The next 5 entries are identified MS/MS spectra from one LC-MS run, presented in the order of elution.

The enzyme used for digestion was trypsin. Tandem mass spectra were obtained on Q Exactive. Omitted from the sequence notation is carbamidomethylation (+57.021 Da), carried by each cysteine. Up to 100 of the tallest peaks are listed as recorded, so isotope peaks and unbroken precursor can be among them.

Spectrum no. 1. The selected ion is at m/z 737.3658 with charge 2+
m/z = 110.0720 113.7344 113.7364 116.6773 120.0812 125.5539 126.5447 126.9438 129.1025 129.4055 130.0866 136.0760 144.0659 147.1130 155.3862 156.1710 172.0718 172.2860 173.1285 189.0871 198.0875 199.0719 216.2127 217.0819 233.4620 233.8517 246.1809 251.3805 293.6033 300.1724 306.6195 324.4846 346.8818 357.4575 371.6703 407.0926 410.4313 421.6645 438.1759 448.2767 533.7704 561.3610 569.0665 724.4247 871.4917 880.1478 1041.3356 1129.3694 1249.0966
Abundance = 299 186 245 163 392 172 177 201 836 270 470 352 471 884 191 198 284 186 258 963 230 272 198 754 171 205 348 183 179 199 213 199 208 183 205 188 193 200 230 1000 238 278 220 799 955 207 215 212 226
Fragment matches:
120.0812	imm. F
129.1025	y1-H2O
130.0866	y1-NH3
136.0760	imm. Y
147.1130	y1
172.0718	internal NG
189.0871	a2
199.0719	b2-H2O
217.0819	b2
246.1809	y2
448.2767	y4
561.3610	y5
724.4247	y6
871.4917	y7
Match: DTNGSQFYITTVK
Probability: 0.99

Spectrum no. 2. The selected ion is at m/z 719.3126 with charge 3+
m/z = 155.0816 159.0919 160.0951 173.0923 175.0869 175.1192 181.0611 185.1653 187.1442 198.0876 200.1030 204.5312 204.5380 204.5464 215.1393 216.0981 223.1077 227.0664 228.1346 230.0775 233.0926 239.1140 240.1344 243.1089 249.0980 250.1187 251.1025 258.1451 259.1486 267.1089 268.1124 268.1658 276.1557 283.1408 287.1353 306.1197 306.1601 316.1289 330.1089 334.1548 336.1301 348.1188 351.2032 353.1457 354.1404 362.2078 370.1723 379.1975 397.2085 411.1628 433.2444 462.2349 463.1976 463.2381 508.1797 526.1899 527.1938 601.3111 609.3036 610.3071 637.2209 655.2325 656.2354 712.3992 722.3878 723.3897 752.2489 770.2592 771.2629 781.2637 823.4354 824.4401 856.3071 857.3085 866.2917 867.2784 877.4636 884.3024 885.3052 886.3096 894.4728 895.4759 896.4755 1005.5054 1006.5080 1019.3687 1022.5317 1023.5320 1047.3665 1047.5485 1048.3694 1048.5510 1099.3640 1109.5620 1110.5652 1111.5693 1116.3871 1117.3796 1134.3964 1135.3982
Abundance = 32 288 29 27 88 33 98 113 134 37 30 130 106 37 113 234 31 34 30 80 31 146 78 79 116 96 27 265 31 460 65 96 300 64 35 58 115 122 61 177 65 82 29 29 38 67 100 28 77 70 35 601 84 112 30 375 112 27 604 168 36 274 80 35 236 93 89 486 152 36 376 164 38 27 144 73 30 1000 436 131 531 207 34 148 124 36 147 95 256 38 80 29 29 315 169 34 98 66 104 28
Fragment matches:
155.0816	internal AT-H2O
159.0919	imm. W
160.0951	imm. W isotope
173.0923	internal AT
187.1442	internal TI-CO
198.0876	internal SQ-H2O
200.1030	internal QA
215.1393	internal TI
216.0981	internal SQ
223.1077	y3-NH3 2+
230.0775	internal DN
233.0926	internal YS-H2O
239.1140	a2
249.0980	b2-H2O
251.1025	internal YS
258.1451	y2-H2O
259.1486	y2-H2O isotope
267.1089	b2
268.1124	b2 isotope
276.1557	y2
287.1353	internal SQA
306.1601	internal FW-CO
316.1289	internal WE
334.1548	internal FW
336.1301	b3-H2O
354.1404	b3
362.2078	internal TIF
411.1628	b4
433.2444	internal ATIF
462.2349	y3
463.1976	internal FWE
463.2381	y3 isotope
508.1797	b5-H2O
526.1899	b5
527.1938	b5 isotope
609.3036	y4
610.3071	y4 isotope
637.2209	b6-H2O
655.2325	b6
656.2354	b6 isotope
722.3878	y5
723.3897	y5 isotope
752.2489	b7-H2O
770.2592	b7
771.2629	b7 isotope
823.4354	y6
824.4401	y6 isotope
856.3071	a8
857.3085	a8 isotope
866.2917	b8-H2O
867.2784	b8-NH3
884.3024	b8
885.3052	b8 isotope
886.3096	b8 2nd isotope
894.4728	y7
895.4759	y7 isotope
896.4755	y7 2nd isotope
1005.5054	y8-NH3
1006.5080	y8-NH3 isotope
1019.3687	a9
1022.5317	y8
1023.5320	y8 isotope
1047.3665	b9
1048.3694	b9 isotope
1109.5620	y9
1110.5652	y9 isotope
1111.5693	y9 2nd isotope
1116.3871	b10-H2O
1134.3964	b10
1135.3982	b10 isotope
Match: HESGDEDNYSQATIFWEK
Probability: 0.99

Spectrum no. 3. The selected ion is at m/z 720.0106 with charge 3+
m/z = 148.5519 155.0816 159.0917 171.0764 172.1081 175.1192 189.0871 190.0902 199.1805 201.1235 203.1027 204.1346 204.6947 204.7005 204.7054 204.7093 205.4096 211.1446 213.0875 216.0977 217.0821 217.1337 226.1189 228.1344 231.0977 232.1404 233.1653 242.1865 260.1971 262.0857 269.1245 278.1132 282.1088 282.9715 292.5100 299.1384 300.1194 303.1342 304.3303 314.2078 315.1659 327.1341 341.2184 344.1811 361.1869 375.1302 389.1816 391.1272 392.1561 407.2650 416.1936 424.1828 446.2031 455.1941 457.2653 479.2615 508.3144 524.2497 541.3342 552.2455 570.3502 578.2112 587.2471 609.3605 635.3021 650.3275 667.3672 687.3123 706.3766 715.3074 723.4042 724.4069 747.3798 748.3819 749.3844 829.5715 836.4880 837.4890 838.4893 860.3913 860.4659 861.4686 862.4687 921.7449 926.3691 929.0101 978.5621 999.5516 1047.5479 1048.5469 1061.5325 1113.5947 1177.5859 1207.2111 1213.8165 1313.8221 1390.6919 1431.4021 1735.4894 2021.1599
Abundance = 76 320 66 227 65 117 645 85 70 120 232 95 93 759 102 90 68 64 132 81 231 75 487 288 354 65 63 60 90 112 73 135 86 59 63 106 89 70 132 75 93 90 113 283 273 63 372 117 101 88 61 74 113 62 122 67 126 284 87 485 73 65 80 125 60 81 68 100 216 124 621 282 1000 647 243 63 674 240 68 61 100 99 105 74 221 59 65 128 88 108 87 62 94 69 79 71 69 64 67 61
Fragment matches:
189.0871	a2
190.0902	a2 isotope
204.1346	y3 2+
217.0821	b2
226.1189	internal PGA
242.1865	y2-H2O
260.1971	y2
389.1816	internal PGAY
392.1561	internal YNN
407.2650	y3
424.1828	b5-H2O
455.1941	internal GAYY
508.3144	y4
552.2455	internal PGAYY
587.2471	b6-H2O
609.3605	y5
706.3766	y6-NH3
715.3074	internal PGAYYY
723.4042	y6
724.4069	y6 isotope
836.4880	y7
837.4890	y7 isotope
838.4893	y7 2nd isotope
999.5516	y8
1113.5947	y9
1390.6919	y11
Match: DTPGAYYYNNYLNTTFIK
Probability: 0.99

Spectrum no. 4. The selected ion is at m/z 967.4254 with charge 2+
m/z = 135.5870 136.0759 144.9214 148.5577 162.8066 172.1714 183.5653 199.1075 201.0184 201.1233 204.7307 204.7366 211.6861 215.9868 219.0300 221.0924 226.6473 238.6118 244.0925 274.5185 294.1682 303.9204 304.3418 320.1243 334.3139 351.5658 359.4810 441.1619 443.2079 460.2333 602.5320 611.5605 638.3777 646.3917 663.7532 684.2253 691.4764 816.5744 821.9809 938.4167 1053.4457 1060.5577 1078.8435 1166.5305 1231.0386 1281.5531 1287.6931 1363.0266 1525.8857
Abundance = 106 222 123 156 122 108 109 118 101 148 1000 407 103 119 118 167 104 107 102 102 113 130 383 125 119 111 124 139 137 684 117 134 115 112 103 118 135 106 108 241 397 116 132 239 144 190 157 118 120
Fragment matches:
136.0759	imm. Y
221.0924	b2
320.1243	internal GFD
443.2079	y4-NH3
460.2333	y4
938.4167	y7
1053.4457	y8
1166.5305	y9
1281.5531	y10
Match: YGFDGLDLDWEYPGMR
Probability: 0.90

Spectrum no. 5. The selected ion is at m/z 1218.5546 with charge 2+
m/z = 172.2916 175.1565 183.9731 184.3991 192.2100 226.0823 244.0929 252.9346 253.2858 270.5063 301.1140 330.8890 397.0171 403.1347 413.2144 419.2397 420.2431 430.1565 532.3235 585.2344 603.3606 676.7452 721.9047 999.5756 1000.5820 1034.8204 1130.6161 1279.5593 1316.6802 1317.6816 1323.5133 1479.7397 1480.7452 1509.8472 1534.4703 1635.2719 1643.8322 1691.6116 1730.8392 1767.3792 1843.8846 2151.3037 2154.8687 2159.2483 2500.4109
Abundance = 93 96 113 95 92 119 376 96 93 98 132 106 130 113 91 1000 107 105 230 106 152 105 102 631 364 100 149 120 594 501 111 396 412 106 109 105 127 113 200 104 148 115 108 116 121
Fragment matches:
226.0823	b2-H2O
244.0929	b2
301.1140	b3
419.2397	y3
420.2431	y3 isotope
430.1565	b4
532.3235	y4
603.3606	y5
999.5756	y8
1000.5820	y8 isotope
1130.6161	y9
1316.6802	y11
1317.6816	y11 isotope
1479.7397	y12
1480.7452	y12 isotope
1843.8846	y15
Match: NEGEYNSYYGEMPWLALPFR
Probability: 0.99